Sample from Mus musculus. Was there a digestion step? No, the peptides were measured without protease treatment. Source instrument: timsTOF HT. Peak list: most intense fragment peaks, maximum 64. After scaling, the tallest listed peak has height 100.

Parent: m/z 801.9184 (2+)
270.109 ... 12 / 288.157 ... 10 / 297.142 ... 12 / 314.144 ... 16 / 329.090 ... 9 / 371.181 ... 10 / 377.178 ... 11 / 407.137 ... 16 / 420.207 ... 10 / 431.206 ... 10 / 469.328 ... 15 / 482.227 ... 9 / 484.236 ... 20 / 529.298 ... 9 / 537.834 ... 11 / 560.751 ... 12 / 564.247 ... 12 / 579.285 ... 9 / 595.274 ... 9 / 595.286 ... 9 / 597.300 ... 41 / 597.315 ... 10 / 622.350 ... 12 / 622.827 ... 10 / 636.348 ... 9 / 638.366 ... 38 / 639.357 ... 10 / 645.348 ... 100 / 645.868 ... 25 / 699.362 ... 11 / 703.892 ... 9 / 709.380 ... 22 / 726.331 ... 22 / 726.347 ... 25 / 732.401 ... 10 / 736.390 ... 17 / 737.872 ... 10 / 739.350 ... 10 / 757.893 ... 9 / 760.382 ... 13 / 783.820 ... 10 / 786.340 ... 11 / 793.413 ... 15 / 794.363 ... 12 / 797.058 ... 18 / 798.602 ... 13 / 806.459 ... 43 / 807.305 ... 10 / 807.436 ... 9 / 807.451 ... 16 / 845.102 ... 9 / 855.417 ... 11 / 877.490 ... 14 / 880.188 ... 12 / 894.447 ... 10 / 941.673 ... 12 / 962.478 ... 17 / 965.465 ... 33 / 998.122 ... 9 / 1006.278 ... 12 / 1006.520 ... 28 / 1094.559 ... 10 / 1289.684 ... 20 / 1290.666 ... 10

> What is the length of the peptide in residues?
Peptide length = 17 residues.

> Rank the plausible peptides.
GGAQPSVEAPAPPRPTA [99%]

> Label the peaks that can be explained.
mz,ion
288.157,y3
314.144,b4
579.285,b7-H2O
597.300,b7
636.348,y13-H2O²⁺
638.366,y6
645.348,y13²⁺
709.380,y14²⁺
726.347,b8
736.390,y15-NH3²⁺
793.413,p-NH3²⁺
806.459,y8
877.490,y9
894.447,b10
965.465,b11
1006.520,y10
1289.684,y13

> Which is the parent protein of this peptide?
Mitochondrial glutamate carrier 1 (Slc25a22, Q9D6M3), residues 154 to 170.

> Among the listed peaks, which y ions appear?
y3, y6, y8, y9, y10, y13 and y14.

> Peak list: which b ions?
b4, b7, b8, b10 and b11.

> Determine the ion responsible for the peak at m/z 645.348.
For m/z 645.348, the assignment is y13²⁺: the last 13 residues (PSVEAPAPPRPTA), charge 2+.